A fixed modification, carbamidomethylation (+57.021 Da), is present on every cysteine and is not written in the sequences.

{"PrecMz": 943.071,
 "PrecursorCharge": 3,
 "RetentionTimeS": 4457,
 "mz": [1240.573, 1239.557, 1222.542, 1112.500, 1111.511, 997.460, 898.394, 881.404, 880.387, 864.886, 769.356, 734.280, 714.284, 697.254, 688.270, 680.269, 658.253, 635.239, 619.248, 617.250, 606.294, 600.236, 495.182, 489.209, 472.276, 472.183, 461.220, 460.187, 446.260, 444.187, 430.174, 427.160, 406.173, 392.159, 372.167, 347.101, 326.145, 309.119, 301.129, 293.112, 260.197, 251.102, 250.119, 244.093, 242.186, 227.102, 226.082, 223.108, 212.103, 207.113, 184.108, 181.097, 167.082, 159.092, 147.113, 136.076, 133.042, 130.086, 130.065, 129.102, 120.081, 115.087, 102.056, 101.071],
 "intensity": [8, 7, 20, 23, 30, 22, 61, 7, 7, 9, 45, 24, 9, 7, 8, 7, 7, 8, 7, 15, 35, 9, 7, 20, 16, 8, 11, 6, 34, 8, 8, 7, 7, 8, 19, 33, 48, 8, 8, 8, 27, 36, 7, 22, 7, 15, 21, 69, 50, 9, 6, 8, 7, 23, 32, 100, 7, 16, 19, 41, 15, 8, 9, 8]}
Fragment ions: 147.113 y1 | 260.197 y2 | 446.260 y4 | 606.294 y5 | 769.356 y6 | 898.394 y7 | 997.460 y8 | 1111.511 y9 | 1239.557 y10 | 251.102 b2 | 680.269 b5 | 129.102 y1-H2O | 130.086 y1-NH3 | 242.186 y2-H2O | 880.387 y7-H2O | 1222.542 y10-NH3 | 734.280 b6-NH3 | 223.108 a2 | 184.108 int(PN-CO) | 212.103 int(PN) | 226.082 int(EN-H2O) | 227.102 int(EP) | 244.093 int(EN) | 293.112 int(YE) | 301.129 int(NW) | 326.145 int(PNN) | 347.101 int(CGE) | 372.167 int(NWA) | 392.159 int(NNY) | 406.173 int(NYQ) | 430.174 int(ENW) | 460.187 int(CGEL) | 489.209 int(PNNY) | 101.071 Q immonium | 102.056 E immonium | 133.042 C(cam) immonium | 136.076 Y immonium | 159.092 W immonium
Peptide candidates:
1. SYENWAYGEPNNYQNVEYCGELK	99%
Molecular formula: C125H171N31O43S; Taxon: Homo sapiens; Neutral mass: 2826.191 Da; Residues the ladder does not order: S1-Y2, E3-W5, A6-Y13, G20-E21

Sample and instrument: The sample is from Homo sapiens. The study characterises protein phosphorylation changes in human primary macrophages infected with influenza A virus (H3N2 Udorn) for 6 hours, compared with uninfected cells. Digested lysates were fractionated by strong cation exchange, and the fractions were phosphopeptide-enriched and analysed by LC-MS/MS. Sample conditions: material: primary macrophages; treatment: uninfected; time: 6 h; extract: phosphopeptide enrichment (iron affinity); method: Q Exactive positive DDA top10 HCD, 110 min gradient. Fragmentation was carried out by HCD.